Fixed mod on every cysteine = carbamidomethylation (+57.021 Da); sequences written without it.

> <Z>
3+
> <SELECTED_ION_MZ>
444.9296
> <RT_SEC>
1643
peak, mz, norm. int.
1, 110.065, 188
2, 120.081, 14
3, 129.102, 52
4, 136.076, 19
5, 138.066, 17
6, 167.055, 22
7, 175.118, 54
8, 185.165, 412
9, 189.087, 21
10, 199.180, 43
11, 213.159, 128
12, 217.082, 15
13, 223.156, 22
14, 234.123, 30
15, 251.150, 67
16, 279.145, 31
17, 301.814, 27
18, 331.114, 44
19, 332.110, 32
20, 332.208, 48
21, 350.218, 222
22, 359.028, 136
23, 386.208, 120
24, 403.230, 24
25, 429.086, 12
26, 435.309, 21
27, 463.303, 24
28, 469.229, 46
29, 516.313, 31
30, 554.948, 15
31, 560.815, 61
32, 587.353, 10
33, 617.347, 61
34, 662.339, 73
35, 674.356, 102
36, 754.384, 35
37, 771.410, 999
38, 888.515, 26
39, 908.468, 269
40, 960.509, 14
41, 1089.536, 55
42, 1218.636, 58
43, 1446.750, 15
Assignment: VIVIHPGSQNLR, probability 99%
Modified residues: none
Chemical formula: C59H101N19O16
Calculated monoisotopic mass: 1331.7674 Da
Share of listed intensity explained: 68%
Bonds covered: 5 of 11
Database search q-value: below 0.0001
Source protein: Actin-related protein 8 (SMACR_07086, A0A8S8ZLG7)
Precursor neutral mass: 1331.767 Da
Peaks accounted for:
175.118 y(1)+
185.165 a(2)+
213.159 b(2)+
223.156 IH-CO internal
251.150 IH internal
350.218 VIH internal
386.208 y(7)++
463.303 IVIH internal
560.815 y(10)++
674.356 y(6)+
754.384 y(7)-NH3+
771.410 y(7)+
908.468 y(8)+

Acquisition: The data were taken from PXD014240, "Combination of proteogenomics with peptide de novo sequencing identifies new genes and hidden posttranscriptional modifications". Material from Sordaria macrospora was analysed. Experimental condition: strain: R19027 (wild type); genotype: wild type; genome: PRJNA391581; material: mycelium; time: 7 days; medium: BMM liquid medium; method: trypsin digestion, pH 8. Digested with trypsin.